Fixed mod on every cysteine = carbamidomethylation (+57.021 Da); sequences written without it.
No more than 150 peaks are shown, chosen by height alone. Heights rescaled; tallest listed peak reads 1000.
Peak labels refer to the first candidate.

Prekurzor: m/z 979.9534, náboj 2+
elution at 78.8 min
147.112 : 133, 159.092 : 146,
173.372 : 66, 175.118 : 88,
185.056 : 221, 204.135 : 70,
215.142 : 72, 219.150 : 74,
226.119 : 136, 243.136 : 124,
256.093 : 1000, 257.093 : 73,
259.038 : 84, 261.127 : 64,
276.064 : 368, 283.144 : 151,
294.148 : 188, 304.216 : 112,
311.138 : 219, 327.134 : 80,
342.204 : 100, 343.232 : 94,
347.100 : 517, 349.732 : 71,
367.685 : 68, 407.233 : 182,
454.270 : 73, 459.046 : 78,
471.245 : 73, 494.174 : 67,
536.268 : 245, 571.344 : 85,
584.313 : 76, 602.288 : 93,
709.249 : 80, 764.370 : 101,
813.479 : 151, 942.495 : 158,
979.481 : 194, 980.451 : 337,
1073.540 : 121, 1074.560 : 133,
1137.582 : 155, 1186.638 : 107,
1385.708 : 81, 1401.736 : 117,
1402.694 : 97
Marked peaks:
y1	147.112
b2	276.064
y2	294.148
internal LEV	342.204
y3-CH4SO	343.232
b3	347.100
y3	407.233
internal ELEV	471.245
b4	494.174
y4	536.268
y5-CH4SO	571.344
b6	709.249
y6	764.370
y10-CH4SO	1186.638
Peptide call: DCAFNTLMELEVELM(ox)K (confident, 99%)
Precursor mass error: +4.5 ppm | Bond coverage: 9 of 15 | Neutral mass: 1957.892 Da

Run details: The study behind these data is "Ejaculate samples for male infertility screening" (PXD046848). The origin of the sample is Homo sapiens. Recorded for this sample: material: spermatozoa; clinical group: healthy normozoospermic fertile. The peptides come from proteins digested with trypsin. The mass spectrometer used for acquisition was Q Exactive HF.